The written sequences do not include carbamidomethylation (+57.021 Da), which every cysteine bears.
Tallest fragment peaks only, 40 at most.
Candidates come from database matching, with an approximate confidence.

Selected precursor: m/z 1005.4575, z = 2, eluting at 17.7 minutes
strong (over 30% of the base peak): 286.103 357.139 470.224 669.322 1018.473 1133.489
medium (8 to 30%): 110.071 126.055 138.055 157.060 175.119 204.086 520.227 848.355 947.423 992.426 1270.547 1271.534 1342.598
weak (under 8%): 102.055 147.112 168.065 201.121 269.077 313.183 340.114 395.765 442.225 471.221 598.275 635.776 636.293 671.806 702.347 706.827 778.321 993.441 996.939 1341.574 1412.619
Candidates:
  (ac)-NEAIQAAHDAVAQEGQCR - 99%
PTMs: acetylation on the N-terminus | Matched intensity: 78% | Neutral mass: 2008.900 Da | Order not shown by the fragments: A12-E14, G15-C17
Fragment annotation: imm(E) = 102.06, imm(H) = 110.07, b1 = 157.06, y1 = 175.12, b2-NH3 = 269.08, b2 = 286.10, internal AIQ = 313.18, b3-NH3 = 340.11, b3 = 357.14, a4 = 442.23, b4 = 470.22, y4 = 520.23, b5 = 598.28, y11²⁺ = 635.78, b6 = 669.32, y13²⁺ = 706.83, y7 = 848.36, y8 = 947.42, b9 = 992.43, p-NH3²⁺ = 996.94, y9 = 1018.47, y10 = 1133.49, y11 = 1270.55, y12 = 1341.57, y13 = 1412.62

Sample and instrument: In terms of species, the sample is from Homo sapiens. Proteolysis was carried out with trypsin. Fragmentation | HCD.